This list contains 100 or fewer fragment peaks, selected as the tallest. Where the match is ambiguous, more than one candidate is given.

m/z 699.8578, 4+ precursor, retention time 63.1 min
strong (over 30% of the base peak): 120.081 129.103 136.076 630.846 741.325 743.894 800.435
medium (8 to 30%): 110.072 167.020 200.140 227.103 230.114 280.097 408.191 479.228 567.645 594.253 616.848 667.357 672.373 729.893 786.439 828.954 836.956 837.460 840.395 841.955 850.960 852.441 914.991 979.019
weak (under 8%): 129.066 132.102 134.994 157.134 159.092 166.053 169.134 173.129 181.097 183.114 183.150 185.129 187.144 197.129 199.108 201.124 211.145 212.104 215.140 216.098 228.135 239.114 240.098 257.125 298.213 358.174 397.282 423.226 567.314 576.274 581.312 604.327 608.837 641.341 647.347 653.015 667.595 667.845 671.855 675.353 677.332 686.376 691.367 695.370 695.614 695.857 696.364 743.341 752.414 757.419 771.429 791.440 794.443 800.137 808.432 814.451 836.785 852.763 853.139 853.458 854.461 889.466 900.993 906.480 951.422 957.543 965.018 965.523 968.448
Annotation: {"166.053": "y1 +M[Oxidation]", "280.097": "y2 +N", "408.191": "y3 +K", "479.228": "y4 +A", "594.253": "y5 +D", "741.325": "y6 +F", "840.395": "y7 +V", "968.448": "y8 +Q", "581.312": "b10²⁺", "630.846": "b11²⁺ +V", "743.894": "b13²⁺ +PE", "800.435": "b14²⁺ +L", "850.960": "b15²⁺ +T", "567.645": "b15³⁺", "914.991": "b16²⁺ +Q", "979.019": "b17²⁺ +Q", "653.015": "b17³⁺", "216.098": "y2-CH4SO", "677.332": "y6-CH4SO", "951.422": "y8-NH3", "841.955": "b15-H2O²⁺", "906.480": "b16-NH3²⁺", "157.134": "int AL-CO", "169.134": "int VP-CO", "173.129": "int TV-CO", "183.114": "int TV-H2O", "185.129": "int AL", "187.144": "int LT-CO", "197.129": "int VP", "199.108": "int PE-CO", "200.140": "int AK", "201.124": "int TV", "212.104": "int TQ-H2O", "215.140": "int LT", "227.103": "int PE", "228.135": "int QV", "230.114": "int TQ", "257.125": "int QQ", "358.174": "int TQQ", "120.081": "F immonium", "136.076": "Y immonium"}
Call: RGSQQYRALTVPELTQQVFDAKNM[Oxidation], 99%
Modified residues: oxidation on M24
Intensity explained: 60%
Backbone bonds with an ion: 13 of 23
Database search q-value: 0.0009
Species: Homo sapiens
Measured neutral mass: 2795.402 Da
Order not fixed by the main ion series: R1-T10, P12-E13

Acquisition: Species in the dataset: Escherichia coli and Homo sapiens. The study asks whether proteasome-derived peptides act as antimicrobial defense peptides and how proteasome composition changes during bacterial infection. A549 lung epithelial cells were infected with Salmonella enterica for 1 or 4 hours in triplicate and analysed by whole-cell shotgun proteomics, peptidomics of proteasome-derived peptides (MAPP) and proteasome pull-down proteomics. The sample: strain: A549; material: cells. No protease digestion was performed before the peptides were measured. Instrument and fragmentation method: Orbitrap Exploris 480, HCD.